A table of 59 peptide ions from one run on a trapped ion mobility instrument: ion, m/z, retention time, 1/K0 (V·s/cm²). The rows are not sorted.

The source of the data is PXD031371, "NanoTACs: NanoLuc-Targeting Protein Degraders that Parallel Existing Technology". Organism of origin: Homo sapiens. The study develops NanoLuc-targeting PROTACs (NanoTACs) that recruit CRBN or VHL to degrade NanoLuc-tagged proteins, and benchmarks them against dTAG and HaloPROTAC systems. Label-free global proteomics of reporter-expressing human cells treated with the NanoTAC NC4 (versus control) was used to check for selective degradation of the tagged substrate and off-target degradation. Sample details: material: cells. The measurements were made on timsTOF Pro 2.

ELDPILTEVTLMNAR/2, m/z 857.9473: 104.6 min, 1/K0 1.061
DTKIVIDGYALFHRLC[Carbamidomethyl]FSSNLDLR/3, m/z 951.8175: 114.7 min, 1/K0 1.025
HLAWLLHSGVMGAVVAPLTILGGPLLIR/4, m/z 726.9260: 118.4 min, 1/K0 1.006
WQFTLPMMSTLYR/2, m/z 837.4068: 109.5 min, 1/K0 1.044
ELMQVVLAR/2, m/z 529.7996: 74.7 min, 1/K0 0.830
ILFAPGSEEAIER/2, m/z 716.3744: 76.6 min, 1/K0 0.982
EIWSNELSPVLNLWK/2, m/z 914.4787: 110.8 min, 1/K0 1.089
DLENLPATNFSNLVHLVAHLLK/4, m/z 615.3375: 118.4 min, 1/K0 0.869
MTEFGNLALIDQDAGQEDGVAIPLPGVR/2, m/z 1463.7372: 108.9 min, 1/K0 1.364
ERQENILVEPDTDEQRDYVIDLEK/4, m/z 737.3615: 85.1 min, 1/K0 0.911
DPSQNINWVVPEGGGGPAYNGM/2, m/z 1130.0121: 101.3 min, 1/K0 1.177
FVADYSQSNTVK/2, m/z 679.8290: 48.1 min, 1/K0 0.939
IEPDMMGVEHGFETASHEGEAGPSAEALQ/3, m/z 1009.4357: 90.2 min, 1/K0 1.032
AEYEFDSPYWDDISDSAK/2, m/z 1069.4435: 95.6 min, 1/K0 1.180
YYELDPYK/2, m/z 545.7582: 62.3 min, 1/K0 0.875
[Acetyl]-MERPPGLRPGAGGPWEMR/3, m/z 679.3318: 80.1 min, 1/K0 0.828
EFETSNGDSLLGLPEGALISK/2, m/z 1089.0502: 100.8 min, 1/K0 1.183
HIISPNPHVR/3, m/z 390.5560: 34.0 min, 1/K0 0.728
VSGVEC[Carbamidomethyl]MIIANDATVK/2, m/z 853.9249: 80.1 min, 1/K0 1.033
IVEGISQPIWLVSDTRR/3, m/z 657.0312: 89.4 min, 1/K0 0.876
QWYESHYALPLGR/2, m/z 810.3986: 78.4 min, 1/K0 1.044
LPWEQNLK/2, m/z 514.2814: 63.5 min, 1/K0 0.836
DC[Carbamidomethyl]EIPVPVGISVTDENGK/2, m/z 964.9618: 90.5 min, 1/K0 1.097
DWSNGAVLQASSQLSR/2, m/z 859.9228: 83.8 min, 1/K0 1.030
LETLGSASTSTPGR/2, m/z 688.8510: 47.1 min, 1/K0 0.934
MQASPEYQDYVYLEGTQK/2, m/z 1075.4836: 81.5 min, 1/K0 1.168
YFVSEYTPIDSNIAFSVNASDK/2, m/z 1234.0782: 98.7 min, 1/K0 1.256
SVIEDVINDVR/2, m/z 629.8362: 93.4 min, 1/K0 0.927
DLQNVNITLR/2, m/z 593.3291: 72.2 min, 1/K0 0.872
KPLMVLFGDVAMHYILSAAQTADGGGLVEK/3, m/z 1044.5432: 118.4 min, 1/K0 1.080
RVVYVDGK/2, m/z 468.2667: 14.0 min, 1/K0 0.785
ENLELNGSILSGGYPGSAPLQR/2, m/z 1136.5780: 93.6 min, 1/K0 1.209
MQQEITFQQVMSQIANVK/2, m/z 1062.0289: 107.2 min, 1/K0 1.182
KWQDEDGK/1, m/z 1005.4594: 11.4 min, 1/K0 1.376
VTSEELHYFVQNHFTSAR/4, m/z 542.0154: 75.4 min, 1/K0 0.844
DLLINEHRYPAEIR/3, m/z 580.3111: 65.1 min, 1/K0 0.823
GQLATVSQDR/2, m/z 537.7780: 46.0 min, 1/K0 0.845
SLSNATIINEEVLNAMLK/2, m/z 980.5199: 105.3 min, 1/K0 1.142
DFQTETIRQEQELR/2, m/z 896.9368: 62.7 min, 1/K0 1.082
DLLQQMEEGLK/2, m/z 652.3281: 97.9 min, 1/K0 0.924
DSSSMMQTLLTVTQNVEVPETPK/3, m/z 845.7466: 110.3 min, 1/K0 1.013
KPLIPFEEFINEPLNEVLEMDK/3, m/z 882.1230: 114.1 min, 1/K0 0.945
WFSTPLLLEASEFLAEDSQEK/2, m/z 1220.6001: 116.7 min, 1/K0 1.269
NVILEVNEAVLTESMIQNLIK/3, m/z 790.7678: 117.1 min, 1/K0 1.022
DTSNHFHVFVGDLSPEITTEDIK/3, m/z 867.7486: 92.4 min, 1/K0 0.951
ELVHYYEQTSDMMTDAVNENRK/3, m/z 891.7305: 79.0 min, 1/K0 1.059
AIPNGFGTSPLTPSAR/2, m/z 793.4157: 75.1 min, 1/K0 1.037
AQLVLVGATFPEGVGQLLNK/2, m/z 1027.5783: 106.8 min, 1/K0 1.183
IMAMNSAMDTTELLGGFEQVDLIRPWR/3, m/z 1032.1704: 112.2 min, 1/K0 1.076
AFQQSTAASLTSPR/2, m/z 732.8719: 52.4 min, 1/K0 0.986
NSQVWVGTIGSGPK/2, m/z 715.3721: 65.2 min, 1/K0 0.949
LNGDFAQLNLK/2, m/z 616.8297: 74.8 min, 1/K0 0.897
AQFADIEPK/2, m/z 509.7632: 53.2 min, 1/K0 0.809
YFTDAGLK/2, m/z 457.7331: 52.1 min, 1/K0 0.798
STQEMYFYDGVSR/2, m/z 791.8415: 71.4 min, 1/K0 0.995
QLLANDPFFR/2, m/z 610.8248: 90.0 min, 1/K0 0.888
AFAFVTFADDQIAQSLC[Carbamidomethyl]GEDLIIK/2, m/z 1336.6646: 114.8 min, 1/K0 1.350
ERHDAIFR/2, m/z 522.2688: 14.2 min, 1/K0 0.821
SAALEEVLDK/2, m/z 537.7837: 63.9 min, 1/K0 0.824